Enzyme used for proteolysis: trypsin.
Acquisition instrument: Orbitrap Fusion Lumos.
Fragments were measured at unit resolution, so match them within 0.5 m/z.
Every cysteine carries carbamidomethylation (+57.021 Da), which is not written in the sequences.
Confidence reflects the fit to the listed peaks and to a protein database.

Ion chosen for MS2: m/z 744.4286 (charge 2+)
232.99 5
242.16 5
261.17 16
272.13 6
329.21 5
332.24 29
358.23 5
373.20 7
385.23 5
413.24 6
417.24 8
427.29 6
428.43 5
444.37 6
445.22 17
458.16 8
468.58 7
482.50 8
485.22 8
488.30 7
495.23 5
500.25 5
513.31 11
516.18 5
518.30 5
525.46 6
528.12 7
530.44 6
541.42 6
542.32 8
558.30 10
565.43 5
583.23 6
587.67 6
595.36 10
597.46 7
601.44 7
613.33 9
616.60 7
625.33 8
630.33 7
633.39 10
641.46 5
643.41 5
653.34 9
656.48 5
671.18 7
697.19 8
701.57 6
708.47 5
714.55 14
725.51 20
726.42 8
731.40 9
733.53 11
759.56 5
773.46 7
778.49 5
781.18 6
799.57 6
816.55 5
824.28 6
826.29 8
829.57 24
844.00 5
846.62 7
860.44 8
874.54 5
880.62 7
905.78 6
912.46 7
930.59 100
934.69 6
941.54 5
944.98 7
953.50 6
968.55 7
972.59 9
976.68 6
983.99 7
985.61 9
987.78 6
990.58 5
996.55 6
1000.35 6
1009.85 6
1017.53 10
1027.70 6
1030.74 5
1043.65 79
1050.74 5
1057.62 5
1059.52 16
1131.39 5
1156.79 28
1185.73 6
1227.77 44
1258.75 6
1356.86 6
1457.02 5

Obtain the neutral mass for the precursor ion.
The calculation (m/z − 1.00728) × 2 returns 1486.843 Da.

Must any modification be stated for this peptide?
Nope.

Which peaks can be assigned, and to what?
* 488.30 = y4
* 601.44 = y5 +L
* 714.55 = y6 +L
* 829.57 = y7 +D
* 930.59 = y8 +T
* 1043.65 = y9 +I
* 1156.79 = y10 +L
* 1227.77 = y11 +A
* 1356.86 = y12 +E
* 261.17 = b2 +ME
* 332.24 = b3 +A
* 445.22 = b4 +L
* 558.30 = b5 +I
* 358.23 = y3-17
* 513.31 = y9-18^2
* 427.29 = b4-18
* 641.46 = b6-18
* 417.24 = a4
* 530.44 = a5
* 972.59 = a9

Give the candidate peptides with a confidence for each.
MEALITDLLLLSR (confident, 99%)